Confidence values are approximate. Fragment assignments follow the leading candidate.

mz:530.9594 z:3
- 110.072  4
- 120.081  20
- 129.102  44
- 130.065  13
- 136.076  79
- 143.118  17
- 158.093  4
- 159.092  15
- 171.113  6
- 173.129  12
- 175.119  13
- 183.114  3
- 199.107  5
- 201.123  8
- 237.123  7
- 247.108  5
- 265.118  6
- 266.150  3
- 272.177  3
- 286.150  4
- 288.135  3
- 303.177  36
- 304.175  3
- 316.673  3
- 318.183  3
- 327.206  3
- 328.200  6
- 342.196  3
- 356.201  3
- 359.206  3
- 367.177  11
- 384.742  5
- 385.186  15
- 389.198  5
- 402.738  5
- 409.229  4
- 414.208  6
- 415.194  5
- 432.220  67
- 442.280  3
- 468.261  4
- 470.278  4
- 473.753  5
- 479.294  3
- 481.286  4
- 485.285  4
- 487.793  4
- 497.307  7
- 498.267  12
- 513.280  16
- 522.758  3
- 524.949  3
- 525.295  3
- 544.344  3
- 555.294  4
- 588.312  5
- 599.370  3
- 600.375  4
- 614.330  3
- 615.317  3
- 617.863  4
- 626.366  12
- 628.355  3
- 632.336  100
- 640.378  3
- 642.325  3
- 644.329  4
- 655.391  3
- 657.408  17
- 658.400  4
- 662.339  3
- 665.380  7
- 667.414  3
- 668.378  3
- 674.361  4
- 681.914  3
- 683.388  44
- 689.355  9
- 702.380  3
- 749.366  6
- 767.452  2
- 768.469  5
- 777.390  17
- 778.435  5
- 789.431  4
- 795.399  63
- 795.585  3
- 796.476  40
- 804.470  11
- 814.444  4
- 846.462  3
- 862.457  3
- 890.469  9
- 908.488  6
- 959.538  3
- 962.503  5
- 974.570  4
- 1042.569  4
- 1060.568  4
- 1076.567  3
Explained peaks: 175.119 y1; 303.177 y3; 432.220 y4; 266.150 y5(2+); 632.336 y6; 316.673 y6(2+); 795.399 y7; 908.488 y8; 171.113 b2; 497.307 b5; 683.388 b6; 342.196 b6(2+); 796.476 b7; 959.538 b8; 158.093 y1-NH3; 286.150 y3-NH3; 414.208 y4-H2O; 415.194 y4-NH3; 513.280 y5-H2O; 614.330 y6-H2O; 615.317 y6-NH3; 777.390 y7-H2O; 389.198 y7-H2O(2+); 890.469 y8-H2O; 479.294 b5-H2O; 665.380 b6-H2O; 1042.569 b9-H2O; 143.118 a2; 655.391 a6; 524.949 precursor-H2O(3+); 173.129 int. TV-CO; 183.114 int. TV-H2O; 199.107 int. PT; 201.123 int. TV; 237.123 int. YT-CO; 247.108 int. YT-H2O; 265.118 int. YT; 288.135 int. TW; 367.177 int. PTW-H2O; 385.186 int. PTW; 498.267 int. PTWL; 136.076 Y immonium; 159.092 W immonium
Proposed sequence: GIKPTWLYTVEGAR (prob. 99%)
Modified residues: none
Chemical formula: C74H115N19O20
Error: -0.1 ppm
Explained intensity: 69%
Protein: DUF4340 domain-containing protein (Amuc_0006, B2UL64)
Protein positions: 401-414
Species: Akkermansia muciniphila
Order taken from the database: G1-I2, K3-T5, G12-A13

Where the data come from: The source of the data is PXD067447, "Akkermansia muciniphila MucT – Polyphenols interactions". The biological source of the sample is Akkermansia muciniphila ATCC BAA-835. Sample conditions: strain: MucT (ATCC BAA-835); material: cells; medium: basal medium; treatment: vehicle control; time: 21 h. The digestion used trypsin. Instrument: Orbitrap Exploris 480, HCD.